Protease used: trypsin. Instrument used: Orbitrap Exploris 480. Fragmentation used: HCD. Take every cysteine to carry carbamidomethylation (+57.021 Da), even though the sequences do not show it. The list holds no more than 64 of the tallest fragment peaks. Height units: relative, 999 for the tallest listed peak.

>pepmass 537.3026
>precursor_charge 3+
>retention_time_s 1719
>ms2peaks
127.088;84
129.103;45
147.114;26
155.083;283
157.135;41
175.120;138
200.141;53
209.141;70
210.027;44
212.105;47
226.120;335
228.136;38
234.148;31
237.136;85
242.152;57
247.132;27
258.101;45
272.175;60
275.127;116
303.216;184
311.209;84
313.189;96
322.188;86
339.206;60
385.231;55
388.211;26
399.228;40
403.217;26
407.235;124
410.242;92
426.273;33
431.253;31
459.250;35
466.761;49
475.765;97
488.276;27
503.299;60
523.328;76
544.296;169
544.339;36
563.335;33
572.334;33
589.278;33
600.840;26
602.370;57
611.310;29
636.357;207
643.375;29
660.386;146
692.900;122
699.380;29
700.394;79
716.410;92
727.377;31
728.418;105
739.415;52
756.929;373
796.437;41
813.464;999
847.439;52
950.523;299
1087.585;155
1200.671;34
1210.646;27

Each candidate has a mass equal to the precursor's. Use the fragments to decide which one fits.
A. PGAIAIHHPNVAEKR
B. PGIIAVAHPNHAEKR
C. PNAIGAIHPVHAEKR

Option A, PGAIAIHHPNVAEKR.

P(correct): 99%
Assigned peaks: 127.088 a2; 155.083 b2; 175.120 y1; 212.105 PN internal; 226.120 b3; 242.152 GAI internal; 247.132 HH-CO internal; 275.127 HH internal; 303.216 y2; 311.209 a4; 313.189 GAIA internal; 322.188 AIH internal; 339.206 b4; 388.211 IHH internal; 399.228 b8^2; 407.235 y7^2; 410.242 b5; 459.250 AIHH internal; 466.761 y8-H2O^2; 475.765 y8^2; 503.299 y4; 523.328 b6; 544.296 y9^2; 600.840 y10^2; 602.370 y5; 636.357 y11^2; 660.386 b7; 692.900 y12^2; 699.380 y6-NH3; 716.410 y6; 728.418 y13^2; 756.929 y14^2; 796.437 y7-NH3; 813.464 y7; 950.523 y8; 1087.585 y9; 1200.671 y10